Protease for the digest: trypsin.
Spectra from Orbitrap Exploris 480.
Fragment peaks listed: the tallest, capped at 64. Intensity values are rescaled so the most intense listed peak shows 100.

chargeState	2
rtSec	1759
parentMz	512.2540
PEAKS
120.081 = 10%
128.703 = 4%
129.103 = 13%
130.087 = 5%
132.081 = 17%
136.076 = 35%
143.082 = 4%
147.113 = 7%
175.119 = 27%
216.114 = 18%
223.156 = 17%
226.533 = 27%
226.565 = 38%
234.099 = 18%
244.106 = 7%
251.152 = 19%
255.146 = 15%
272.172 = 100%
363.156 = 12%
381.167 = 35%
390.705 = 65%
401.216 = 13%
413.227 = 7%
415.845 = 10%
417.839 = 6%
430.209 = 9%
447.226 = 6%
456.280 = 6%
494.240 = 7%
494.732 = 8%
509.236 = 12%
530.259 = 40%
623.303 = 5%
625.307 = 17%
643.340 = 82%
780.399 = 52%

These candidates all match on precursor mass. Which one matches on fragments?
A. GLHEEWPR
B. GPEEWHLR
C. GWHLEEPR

Answer: C, GWHLEEPR. Matches (b and y ions) = 2 for A, 1 for B and 9 for C.

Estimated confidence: 99%
Peak annotations: 175.119 [y1], 216.114 [a2], 223.156 [internal HL-CO], 244.106 [b2], 251.152 [internal HL], 255.146 [y2-NH3], 272.172 [y2], 363.156 [b3-H2O], 381.167 [b3], 390.705 [y6++], 401.216 [y3], 509.236 [internal HLEE], 530.259 [y4], 643.340 [y5], 780.399 [y6]